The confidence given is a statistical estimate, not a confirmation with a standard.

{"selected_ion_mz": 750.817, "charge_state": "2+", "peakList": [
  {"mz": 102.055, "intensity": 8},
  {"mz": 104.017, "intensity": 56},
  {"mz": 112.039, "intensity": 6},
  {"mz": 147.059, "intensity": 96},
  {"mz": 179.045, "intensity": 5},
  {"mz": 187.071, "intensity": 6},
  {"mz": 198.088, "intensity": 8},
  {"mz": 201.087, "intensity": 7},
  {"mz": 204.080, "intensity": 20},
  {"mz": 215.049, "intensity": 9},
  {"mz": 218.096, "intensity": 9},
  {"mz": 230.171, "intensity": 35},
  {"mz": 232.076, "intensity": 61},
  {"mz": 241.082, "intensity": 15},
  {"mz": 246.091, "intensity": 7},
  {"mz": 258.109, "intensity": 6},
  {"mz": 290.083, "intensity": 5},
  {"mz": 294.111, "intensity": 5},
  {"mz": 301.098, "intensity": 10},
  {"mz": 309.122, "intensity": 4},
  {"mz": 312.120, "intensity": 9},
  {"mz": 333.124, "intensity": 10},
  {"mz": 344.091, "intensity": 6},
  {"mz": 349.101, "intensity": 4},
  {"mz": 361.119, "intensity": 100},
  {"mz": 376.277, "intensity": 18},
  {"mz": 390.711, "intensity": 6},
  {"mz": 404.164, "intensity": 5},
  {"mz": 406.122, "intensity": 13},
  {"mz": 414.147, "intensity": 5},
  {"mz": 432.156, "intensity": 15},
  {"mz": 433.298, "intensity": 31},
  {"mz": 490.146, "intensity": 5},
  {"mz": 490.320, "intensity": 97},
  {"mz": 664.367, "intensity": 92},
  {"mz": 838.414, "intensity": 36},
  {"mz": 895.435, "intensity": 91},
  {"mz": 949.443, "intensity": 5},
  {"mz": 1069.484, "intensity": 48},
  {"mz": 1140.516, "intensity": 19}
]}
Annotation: 376.277 y1 +K(tmt) | 433.298 y2 +G | 490.320 y3 +G | 664.367 y4 +C(pam) | 838.414 y5 +C(pam) | 895.435 y6 +G | 1069.484 y7 +C(pam) | 1140.516 y8 +A | 232.076 b2 +C(pam)G | 361.119 b3 +E | 432.156 b4 +A | 414.147 b4-H2O | 147.059 a1 | 204.080 a2 | 333.124 a3 | 404.164 a4 | 187.071 internal-GE | 201.087 internal-EA | 218.096 internal-AC(pam)-CO | 246.091 internal-AC(pam) | 258.109 internal-GEA | 349.101 internal-C(pam)C(pam) | 406.122 internal-C(pam)GC(pam) | 102.055 imm E | 230.171 cleaved tag
Best match: C(pam)GEAC(pam)GC(pam)C(pam)GGK(tmt)
ID confidence: 99%
Other possibilities: none in contention
Modifications: propionamide on C1, propionamide on C5, propionamide on C7, propionamide on C8 and a TMT 6/10/11-plex tag on K11; Monoisotopic mass: 1499.6192 Da; Taxon: Mus musculus

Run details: The sample was taken from Mus musculus. Conditions of this sample: material: brain myelin; mixed conditions: wild type and FA2H knockout at 6, 13 and 17 months. The sample was digested using trypsin. Spectrometer: LTQ Orbitrap Velos. These are deconvoluted peaks, so an ion of higher charge, the precursor included, can appear at its 1+ m/z.